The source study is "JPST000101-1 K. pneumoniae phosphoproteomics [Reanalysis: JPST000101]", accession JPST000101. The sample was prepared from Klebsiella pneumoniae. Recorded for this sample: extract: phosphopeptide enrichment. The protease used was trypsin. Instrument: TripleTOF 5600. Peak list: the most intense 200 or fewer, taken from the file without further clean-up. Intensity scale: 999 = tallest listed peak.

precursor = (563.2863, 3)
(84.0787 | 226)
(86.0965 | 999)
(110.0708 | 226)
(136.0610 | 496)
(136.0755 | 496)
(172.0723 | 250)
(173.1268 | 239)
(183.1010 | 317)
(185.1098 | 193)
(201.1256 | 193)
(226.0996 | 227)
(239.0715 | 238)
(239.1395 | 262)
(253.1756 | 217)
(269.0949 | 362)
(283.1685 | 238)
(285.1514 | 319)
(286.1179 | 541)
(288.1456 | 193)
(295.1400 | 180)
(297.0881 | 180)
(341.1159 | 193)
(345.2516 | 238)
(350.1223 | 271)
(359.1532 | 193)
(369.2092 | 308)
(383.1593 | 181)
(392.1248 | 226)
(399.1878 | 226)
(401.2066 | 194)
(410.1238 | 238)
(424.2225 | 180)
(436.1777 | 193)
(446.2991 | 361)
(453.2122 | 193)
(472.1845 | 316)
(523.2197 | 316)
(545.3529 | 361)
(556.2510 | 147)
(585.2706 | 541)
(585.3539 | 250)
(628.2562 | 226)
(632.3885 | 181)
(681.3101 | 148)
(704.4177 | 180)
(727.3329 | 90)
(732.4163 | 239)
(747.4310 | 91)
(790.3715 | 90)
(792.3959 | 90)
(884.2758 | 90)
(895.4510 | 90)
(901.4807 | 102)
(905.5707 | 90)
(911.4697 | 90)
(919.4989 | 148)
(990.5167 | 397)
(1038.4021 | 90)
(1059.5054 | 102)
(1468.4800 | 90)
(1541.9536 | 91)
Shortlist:
1. DANGNLLADGDSVTVVK, 0.90
PTMs: none
Molecular formula: C70H118N20O28
Calculated monoisotopic mass: 1686.8424 Da
Mass error: -3.2 ppm
Bond coverage: 7 of 16
Neutral mass: 1686.837 Da
Annotation: Imm-L/I (86.0965) | NGN internal (286.1179) | b6 (585.2706) | y10 (990.5167) | y4 (446.2991) | b5 (472.1845) | y3^2+ (173.1268) | y3 (345.2516) | b4-17 (341.1159) | y6 (632.3885) | b7-17 (681.3101) | y9-18 (901.4807) | y7 (747.4310)